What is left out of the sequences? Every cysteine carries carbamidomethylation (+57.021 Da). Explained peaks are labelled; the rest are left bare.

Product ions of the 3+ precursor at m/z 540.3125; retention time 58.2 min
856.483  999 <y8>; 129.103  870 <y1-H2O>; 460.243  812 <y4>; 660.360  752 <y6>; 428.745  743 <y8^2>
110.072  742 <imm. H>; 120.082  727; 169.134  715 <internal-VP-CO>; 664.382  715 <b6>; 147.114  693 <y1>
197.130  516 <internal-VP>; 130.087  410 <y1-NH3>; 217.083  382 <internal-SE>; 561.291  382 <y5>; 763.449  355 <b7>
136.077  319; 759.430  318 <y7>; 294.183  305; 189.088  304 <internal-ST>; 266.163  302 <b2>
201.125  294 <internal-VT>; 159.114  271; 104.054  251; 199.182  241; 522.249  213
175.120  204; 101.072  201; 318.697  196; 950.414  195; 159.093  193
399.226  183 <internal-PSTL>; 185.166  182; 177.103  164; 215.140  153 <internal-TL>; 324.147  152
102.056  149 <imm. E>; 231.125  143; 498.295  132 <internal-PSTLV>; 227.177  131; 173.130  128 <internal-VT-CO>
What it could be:
  KHPSTLVPVVTPSEK | firm
Mods: none
Calculated mass: 1617.9090 Da
Share of listed intensity explained: 73%
Bond coverage: 8 of 14
Protein match: V-set and immunoglobulin domain-containing protein 10-like (VSIG10L, Q86VR7)
Residues: 814-828
Precursor neutral mass: 1617.916 Da
Order taken from the database: K1-H2, P3-L6, P12-E14

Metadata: Biological source: Homo sapiens. Sample conditions: material: saliva; clinical group: healthy; fraction: 4. The digestion used trypsin. Fragmentation was carried out by HCD.